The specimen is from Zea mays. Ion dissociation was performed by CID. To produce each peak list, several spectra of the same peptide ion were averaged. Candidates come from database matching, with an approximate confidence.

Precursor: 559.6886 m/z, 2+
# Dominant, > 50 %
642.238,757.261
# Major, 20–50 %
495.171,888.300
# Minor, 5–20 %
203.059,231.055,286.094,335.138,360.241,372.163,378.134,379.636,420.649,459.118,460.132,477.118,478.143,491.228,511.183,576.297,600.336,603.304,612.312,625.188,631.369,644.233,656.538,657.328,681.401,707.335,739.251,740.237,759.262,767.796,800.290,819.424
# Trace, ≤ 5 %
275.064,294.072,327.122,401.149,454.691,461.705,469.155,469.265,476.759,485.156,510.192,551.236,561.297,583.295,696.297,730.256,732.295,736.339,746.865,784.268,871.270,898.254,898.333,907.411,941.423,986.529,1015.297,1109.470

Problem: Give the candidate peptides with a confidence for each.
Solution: DDMDFC[Carbamidomethyl]C[Carbamidomethyl]R (near certain)

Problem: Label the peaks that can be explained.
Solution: 203.059 [a(2)], 231.055 [b(2)], 335.138 [y(2)], 477.118 [b(4)], 478.143 [y(3)-NH3], 495.171 [y(3)], 642.238 [y(4)], 739.251 [y(5)-H2O], 740.237 [y(5)-NH3], 757.261 [y(5)], 871.270 [y(6)-NH3], 888.300 [y(6)]

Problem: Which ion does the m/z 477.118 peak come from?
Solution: m/z 477.118 is identified as b(4), representing the first 4 residues (DDMD), charge 1+.

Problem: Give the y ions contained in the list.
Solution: y2, y3, y4, y5 and y6.

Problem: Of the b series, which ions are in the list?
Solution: b2 and b4.